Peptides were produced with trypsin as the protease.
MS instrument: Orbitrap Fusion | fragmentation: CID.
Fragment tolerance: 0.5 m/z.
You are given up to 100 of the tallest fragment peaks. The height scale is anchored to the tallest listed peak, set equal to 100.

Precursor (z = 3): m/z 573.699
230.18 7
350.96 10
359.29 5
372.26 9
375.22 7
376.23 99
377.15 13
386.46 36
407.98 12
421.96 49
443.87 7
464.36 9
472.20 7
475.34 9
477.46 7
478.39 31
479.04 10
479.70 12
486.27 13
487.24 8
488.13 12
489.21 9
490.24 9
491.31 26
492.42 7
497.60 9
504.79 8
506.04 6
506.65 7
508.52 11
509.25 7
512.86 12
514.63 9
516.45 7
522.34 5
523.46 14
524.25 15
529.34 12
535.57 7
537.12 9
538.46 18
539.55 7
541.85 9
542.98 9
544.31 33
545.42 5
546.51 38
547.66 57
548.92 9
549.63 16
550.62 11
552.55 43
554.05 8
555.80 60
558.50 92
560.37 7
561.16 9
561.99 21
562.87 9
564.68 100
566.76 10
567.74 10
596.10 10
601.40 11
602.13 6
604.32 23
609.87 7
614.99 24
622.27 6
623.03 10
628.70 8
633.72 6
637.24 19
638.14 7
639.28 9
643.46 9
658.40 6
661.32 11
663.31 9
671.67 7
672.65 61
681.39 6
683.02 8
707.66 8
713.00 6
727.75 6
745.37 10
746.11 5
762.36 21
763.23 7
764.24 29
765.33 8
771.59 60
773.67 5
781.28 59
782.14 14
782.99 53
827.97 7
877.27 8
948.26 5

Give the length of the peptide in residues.
It has 9 residues.

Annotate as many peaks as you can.
y1 +K[+229.1629] at 376.23; y2 +D at 491.31; y3 +L at 604.32; y8^2 at 566.76; b2^2 +[+229.1629]-K[+229.1629]L at 350.96; b3 +A at 771.59; b3^2 at 386.46; b4^2 +A at 421.96; b5^2 +L at 478.39; b6^2 +C[+57.0215] at 558.50; b7^2 +L at 614.99; b8^2 +D at 672.65; precursor-18^3 at 567.74; y1 isotope at 377.15; y2 isotope at 492.42

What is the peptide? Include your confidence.
  [+229.1629]-K[+229.1629]LAALC[+57.0215]LDK[+229.1629], 0.99

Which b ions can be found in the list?
b2, b3, b4, b5, b6, b7 and b8.